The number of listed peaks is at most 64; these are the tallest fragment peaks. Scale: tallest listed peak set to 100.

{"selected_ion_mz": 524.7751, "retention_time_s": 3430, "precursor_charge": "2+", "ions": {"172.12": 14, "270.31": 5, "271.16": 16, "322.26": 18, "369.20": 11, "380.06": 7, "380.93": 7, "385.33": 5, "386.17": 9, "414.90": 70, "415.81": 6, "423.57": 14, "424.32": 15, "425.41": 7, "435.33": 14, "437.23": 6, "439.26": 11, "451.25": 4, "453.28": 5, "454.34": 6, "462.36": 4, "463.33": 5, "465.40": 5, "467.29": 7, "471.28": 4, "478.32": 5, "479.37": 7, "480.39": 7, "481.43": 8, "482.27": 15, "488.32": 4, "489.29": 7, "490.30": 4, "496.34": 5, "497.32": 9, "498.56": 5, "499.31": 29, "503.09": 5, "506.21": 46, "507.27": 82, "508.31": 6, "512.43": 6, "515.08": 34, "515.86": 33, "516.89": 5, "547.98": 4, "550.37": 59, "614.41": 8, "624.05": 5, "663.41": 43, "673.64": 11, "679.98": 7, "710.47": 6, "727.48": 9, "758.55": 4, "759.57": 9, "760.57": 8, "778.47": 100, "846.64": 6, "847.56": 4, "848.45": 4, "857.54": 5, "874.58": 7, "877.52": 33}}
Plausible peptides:
#1 GNVDIDLFR	0.99
Mods: none; Molecular formula: C46H73N13O15; Calculated monoisotopic mass: 1047.5349 Da; Precursor error: +0.7 ppm; Explained intensity: 45%; Bonds covered: 8 of 8
Marked peaks: 172.12 b2; 271.16 b3; 322.26 y2; 369.20 b4-NH3; 386.17 b4; 435.33 y3; 439.26 y7^2+; 471.28 a5; 482.27 b5-NH3; 496.34 y8^2+; 499.31 b5; 550.37 y4; 614.41 b6; 663.41 y5; 710.47 b7-NH3; 727.48 b7; 778.47 y6; 857.54 b8-NH3; 874.58 b8; 877.52 y7

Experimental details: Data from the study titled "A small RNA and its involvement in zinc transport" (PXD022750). organism=Haloferax volcanii. Cells lysed by sonication; cytosolic and membrane fractions separated by ultracentrifugation; 20 µg protein by 1D SDS-PAGE, 10 gel slices, in-gel trypsin digestion; C18 nano-LC (EASY-nLC II), 86 min gradient, LTQ Orbitrap Velos Pro, label-free. Sample conditions: strain: H66; genotype: wild type; material: cells; extract: cytosolic fraction; medium: Hv-Ca medium with uracil; time: exponential phase (OD650 0.6-0.74). Enzymatic digestion was performed using trypsin. Instrument: LTQ Orbitrap Velos, CID. Fragment masses are of low resolution, good to about 0.5 m/z.